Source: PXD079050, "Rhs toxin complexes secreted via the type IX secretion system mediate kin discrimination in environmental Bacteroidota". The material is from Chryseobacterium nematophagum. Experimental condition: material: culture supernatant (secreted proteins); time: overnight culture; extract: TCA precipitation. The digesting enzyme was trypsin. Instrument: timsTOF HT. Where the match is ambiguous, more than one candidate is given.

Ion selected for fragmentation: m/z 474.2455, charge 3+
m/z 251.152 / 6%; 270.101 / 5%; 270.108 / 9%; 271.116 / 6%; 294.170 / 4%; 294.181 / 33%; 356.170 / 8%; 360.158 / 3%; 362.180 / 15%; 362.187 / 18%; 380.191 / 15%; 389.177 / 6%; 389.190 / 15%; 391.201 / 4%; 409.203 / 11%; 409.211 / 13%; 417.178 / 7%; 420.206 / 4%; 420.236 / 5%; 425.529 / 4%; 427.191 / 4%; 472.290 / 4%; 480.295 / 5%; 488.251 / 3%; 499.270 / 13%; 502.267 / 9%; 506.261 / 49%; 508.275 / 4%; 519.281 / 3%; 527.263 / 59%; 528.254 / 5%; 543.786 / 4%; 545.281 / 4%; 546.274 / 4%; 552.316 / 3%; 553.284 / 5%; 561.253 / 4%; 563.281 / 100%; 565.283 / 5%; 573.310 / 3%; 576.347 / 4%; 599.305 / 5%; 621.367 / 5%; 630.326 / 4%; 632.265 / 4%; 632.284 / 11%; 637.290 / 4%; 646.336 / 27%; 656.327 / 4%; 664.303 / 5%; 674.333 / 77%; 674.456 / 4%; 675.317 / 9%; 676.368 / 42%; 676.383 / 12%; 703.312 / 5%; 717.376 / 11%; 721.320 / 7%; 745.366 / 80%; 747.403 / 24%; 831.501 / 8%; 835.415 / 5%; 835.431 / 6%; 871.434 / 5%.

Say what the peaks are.
y2 (294.181), y3 (409.211), y4 (506.261), y5 (563.281), y6 (676.368), y7 (747.403), b2 (251.152), b3 (380.191), b4 (527.263), b5 (674.333), b6 (745.366), y3-H2O (391.201), y4-H2O (488.251), y5-H2O (545.281), b3-H2O (362.180), b5-H2O (656.327), a4 (499.270), a5 (646.336), a6 (717.376), GPD internal (270.108), PDF internal (360.158), GPDF internal (417.178)

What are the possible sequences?
HIEFFAIGPDFK
Conf.: very strong, 99%
Lower-ranked matches: none found

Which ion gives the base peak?
You are looking at y5 at m/z 563.281, which corresponds to the last 5 residues (GPDFK), charge 1+.

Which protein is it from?
Sulfatase (D1632_07005, A0A3M7LBF3), residues 268 to 279; number of other genes with the same peptide: 1.